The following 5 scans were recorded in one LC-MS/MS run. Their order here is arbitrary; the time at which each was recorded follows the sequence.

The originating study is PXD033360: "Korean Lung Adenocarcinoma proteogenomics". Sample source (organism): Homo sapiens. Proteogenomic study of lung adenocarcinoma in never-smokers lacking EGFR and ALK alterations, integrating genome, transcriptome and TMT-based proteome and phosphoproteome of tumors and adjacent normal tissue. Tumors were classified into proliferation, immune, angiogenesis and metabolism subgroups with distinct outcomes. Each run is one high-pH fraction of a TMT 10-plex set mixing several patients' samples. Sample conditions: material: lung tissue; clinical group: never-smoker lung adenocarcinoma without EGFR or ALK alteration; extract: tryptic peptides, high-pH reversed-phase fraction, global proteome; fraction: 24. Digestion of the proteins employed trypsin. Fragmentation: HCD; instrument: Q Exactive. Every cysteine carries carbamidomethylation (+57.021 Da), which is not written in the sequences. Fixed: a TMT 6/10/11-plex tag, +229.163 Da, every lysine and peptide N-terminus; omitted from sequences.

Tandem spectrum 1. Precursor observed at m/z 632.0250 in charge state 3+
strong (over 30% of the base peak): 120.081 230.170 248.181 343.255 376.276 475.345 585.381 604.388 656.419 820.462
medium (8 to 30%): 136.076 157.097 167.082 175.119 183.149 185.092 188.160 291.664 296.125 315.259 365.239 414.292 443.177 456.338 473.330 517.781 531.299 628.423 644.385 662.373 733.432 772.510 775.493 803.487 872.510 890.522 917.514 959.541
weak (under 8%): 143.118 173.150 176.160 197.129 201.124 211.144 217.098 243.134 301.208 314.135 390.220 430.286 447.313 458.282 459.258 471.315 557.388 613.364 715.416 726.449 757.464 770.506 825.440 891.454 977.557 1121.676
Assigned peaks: 376.276 is y1, 475.345 is y2, 604.388 is y3, 733.432 is y4, 820.462 is y5, 917.514 is y6, 459.258 is y6^2+, 343.255 is b1, 456.338 is b2, 585.381 is b3, 656.419 is b4, 803.487 is b5, 890.522 is b6, 977.557 is b7, 715.416 is y4-18, 872.510 is b6-18, 959.541 is b7-18, 315.259 is a1, 557.388 is a3, 628.423 is a4, 775.493 is a5, 157.097 is int. SP-28, 167.082 is int. SP-18, 185.092 is int. SP, 243.134 is int. LE, 296.125 is int. PSE-18, 314.135 is int. PSE, 443.177 is int. PSEE, 120.081 is F immonium, 230.170 is tag ion
Top hit: ILEAFSSPSEEVK
Confidence in the match: 0.99
Close rivals: none
tR = 160.9 min

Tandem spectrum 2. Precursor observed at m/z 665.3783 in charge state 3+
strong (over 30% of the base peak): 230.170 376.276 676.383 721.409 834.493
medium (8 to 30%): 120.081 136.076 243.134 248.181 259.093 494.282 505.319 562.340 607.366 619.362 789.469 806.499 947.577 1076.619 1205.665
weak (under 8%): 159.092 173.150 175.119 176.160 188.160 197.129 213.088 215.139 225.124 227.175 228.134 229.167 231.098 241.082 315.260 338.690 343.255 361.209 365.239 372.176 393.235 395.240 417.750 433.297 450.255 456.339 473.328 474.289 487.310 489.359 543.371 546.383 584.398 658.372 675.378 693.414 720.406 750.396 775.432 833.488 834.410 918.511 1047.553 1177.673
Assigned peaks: 376.276 is y1, 505.319 is y2, 562.340 is y3, 619.362 is y4, 676.383 is y5, 789.469 is y6, 395.240 is y6^2+, 918.511 is y7, 1047.553 is y8, 393.235 is b1, 494.282 is b2, 607.366 is b3, 721.409 is b4, 834.493 is b5, 947.577 is b6, 1076.619 is b7, 1205.665 is b8, 487.310 is y2-18, 365.239 is a1, 693.414 is a4, 806.499 is a5, 1177.673 is a8, 197.129 is int. TL-18, 215.139 is int. TL, 225.124 is int. LE-18, 227.175 is int. IL, 228.134 is int. LN, 231.098 is int. EE-28, 241.082 is int. EE-18, 243.134 is int. LE, 259.093 is int. EE, 372.176 is int. LEE, 136.076 is Y immonium, 230.170 is tag ion
Top hit: YTLNILEEIGGGQ[+0.9840]K
Confidence in the match: 0.99
Close rivals: none
tR = 171.9 min

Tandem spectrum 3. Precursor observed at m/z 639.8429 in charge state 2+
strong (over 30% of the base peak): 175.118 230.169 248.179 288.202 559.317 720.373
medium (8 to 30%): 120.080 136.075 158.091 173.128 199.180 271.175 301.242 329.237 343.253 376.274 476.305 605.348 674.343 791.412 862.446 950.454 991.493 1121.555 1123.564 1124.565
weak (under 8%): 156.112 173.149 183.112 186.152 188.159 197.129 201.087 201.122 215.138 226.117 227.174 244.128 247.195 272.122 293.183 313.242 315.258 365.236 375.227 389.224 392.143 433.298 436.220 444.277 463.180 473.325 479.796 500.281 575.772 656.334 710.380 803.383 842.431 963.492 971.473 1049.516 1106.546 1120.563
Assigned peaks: 175.118 is y1, 288.202 is y2, 559.317 is y5, 674.343 is y6, 803.383 is y7, 950.454 is y8, 329.237 is b1, 476.305 is b2, 605.348 is b3, 720.373 is b4, 791.412 is b5, 862.446 is b6, 991.493 is b7, 158.091 is y1-17, 271.175 is y2-17, 656.334 is y6-18, 301.242 is a1, 963.492 is a7, 201.087 is int. AE, 272.122 is int. AAE, 392.143 is int. FED, 463.180 is int. FEDA, 120.080 is F immonium, 230.169 is tag ion
Top hit: VFEDAAEIR
Confidence in the match: 0.90
Close rivals: none
tR = 138.5 min

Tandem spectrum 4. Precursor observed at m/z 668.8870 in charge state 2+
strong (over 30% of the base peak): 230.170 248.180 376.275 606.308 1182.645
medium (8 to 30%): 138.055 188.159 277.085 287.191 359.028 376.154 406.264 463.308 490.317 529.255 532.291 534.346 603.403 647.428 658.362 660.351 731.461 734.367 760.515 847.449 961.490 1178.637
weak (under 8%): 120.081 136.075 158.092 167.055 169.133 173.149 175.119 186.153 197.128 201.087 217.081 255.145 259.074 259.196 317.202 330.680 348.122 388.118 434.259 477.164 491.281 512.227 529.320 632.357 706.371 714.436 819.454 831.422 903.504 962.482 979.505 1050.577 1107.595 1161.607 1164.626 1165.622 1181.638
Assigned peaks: 376.275 is y1, 490.317 is y2, 603.403 is y3, 731.461 is y4, 903.504 is y6, 1050.577 is y7, 287.191 is b1, 434.259 is b2, 491.281 is b3, 606.308 is b4, 734.367 is b5, 847.449 is b6, 961.490 is b7, 714.436 is y4-17, 259.196 is a1, 406.264 is a2, 706.371 is a5, 819.454 is a6, 120.081 is F immonium, 230.170 is tag ion
Top hit: GFGDQINK
Confidence in the match: 0.99
Close rivals: none
tR = 119.9 min

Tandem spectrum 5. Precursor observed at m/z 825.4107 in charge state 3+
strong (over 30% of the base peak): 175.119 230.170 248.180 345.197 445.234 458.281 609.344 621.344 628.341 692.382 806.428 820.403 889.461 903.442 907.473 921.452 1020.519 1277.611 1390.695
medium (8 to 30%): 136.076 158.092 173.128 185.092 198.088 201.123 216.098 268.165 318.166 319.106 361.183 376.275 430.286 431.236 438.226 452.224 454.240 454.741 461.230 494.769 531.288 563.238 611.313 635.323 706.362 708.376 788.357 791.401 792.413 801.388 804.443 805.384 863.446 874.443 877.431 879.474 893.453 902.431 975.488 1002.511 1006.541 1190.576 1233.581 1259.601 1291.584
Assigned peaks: 175.119 is y1, 361.183 is y3, 531.288 is y5, 628.341 is y6, 791.401 is y7, 345.197 is b1, 458.281 is b2, 621.344 is b3, 692.382 is b4, 806.428 is b5, 921.452 is b6, 1020.519 is b7, 158.092 is y1-17, 611.313 is y6-17, 874.443 is y8-64, 975.488 is y9-64, 1190.576 is y12-64, 1277.611 is y13-64, 1390.695 is y14-64, 903.442 is b6-18, 1002.511 is b7-18, 430.286 is a2, 893.453 is a6, 173.128 is int. LS-28, 198.088 is int. GGT-18, 201.123 is int. LS, 216.098 is int. GGT, 268.165 is int. PGI, 136.076 is Y immonium, 230.170 is tag ion
Top hit: DLYANN[+0.9840]VLSGGTTM[+15.9949]YPGIADR
Confidence in the match: 0.98
Close rivals: none
tR = 145.5 min